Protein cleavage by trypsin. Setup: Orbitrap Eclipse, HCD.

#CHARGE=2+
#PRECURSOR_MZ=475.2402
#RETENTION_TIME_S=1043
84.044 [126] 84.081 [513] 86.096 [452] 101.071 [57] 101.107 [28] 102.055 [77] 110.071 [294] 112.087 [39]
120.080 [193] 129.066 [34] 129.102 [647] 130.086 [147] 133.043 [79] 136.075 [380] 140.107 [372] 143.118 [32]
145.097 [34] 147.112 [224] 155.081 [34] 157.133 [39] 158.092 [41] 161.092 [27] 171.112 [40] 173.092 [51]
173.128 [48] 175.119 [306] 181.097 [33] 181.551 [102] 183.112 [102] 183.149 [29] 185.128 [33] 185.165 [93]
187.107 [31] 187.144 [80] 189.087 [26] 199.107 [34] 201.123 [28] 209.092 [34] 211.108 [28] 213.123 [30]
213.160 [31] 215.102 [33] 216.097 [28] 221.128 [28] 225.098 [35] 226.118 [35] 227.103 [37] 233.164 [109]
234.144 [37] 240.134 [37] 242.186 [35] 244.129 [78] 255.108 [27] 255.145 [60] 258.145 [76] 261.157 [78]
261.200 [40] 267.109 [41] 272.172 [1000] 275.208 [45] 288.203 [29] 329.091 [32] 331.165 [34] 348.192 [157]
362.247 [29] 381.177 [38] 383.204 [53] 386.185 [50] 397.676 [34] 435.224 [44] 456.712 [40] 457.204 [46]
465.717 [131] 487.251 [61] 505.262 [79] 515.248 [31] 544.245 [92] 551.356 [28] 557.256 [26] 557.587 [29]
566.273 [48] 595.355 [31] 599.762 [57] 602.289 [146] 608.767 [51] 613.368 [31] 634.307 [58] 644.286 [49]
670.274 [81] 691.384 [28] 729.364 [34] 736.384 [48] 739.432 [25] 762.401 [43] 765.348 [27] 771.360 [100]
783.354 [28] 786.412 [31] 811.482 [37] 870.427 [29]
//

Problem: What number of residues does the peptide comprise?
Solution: The peptide has 7 residues.

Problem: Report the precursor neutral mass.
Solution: With 1.00728 as the proton mass, (m/z − 1.00728) × 2 = 948.466 Da.

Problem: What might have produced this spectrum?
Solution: YK(+56.03)SQDPR
Probability: 0.90
Close rivals: none

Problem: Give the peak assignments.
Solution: [(272.17, "y2"), (136.08, "imm Y"), (175.12, "y1"), (348.19, "b2"), (602.29, "y5"), (84.04, "imm Q-NH3"), (255.15, "y2-NH3"), (101.07, "imm Q"), (435.22, "b3"), (158.09, "y1-NH3"), (112.09, "imm R-NH3"), (331.17, "b2-NH3"), (515.25, "int. K(+56.03)SQD"), (786.41, "y6")]

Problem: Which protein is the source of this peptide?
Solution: Transketolase (TKT, P29401, Homo sapiens), residues 58 to 64.

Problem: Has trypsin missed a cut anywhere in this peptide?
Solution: Missed sites: 0.

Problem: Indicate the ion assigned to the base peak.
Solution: m/z 272.172 represents y2, namely the last 2 residues (PR), charge 1+.

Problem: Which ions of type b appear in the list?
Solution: b2 and b3.